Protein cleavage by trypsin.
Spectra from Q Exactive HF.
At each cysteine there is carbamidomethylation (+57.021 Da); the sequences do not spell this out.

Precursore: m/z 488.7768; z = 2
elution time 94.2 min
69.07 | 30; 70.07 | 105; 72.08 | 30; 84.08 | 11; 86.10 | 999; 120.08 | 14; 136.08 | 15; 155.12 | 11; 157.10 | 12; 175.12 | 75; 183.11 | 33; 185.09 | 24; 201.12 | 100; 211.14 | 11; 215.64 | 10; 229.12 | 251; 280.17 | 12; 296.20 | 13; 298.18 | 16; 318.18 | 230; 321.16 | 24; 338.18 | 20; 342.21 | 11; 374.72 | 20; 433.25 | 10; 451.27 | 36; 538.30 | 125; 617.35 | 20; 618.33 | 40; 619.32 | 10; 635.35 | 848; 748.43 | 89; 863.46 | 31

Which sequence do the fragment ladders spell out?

Precursor m/z 488.7768 at 2+ works out to 975.539 Da neutral mass.

Start at 19.018 (water plus a proton) and follow the y series from the C-terminus:
y1 175.12: +156.10 = R
y2 338.18: +163.06 = Y
y3 451.27: +113.09 = L/I
y4 538.30: +87.03 = S
y5 635.35: +97.05 = P
y6 748.43: +113.08 = L/I
y7 863.46: +115.03 = D
Intact peptide (MH+) less the final y ion: 113.09 = L/I

b series from the N-terminal end, starting value H+ (1.007):
b2 229.12: +228.11 = a gap that fits D + L/I, or E + V, or M + P (order open)
b3 342.21: +113.09 = L/I

The matching peptide is LDIPSLYR; 975.539 Da is its calculated mass. The masses do not tell L from I, so that choice is not read from the ladders.

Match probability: 99%
Fragment annotation: 70.07 -> P immonium, 86.10 -> L/I immonium, 136.08 -> Y immonium, 157.10 -> internal PS-CO, 175.12 -> y1, 185.09 -> internal PS, 201.12 -> a2, 211.14 -> internal IP, 229.12 -> b2, 280.17 -> internal IPS-H2O, 298.18 -> internal IPS, 318.18 -> y5++, 321.16 -> y2-NH3, 338.18 -> y2, 342.21 -> b3, 374.72 -> y6++, 451.27 -> y3, 538.30 -> y4, 617.35 -> y5-H2O, 618.33 -> y5-NH3, 635.35 -> y5, 748.43 -> y6, 863.46 -> y7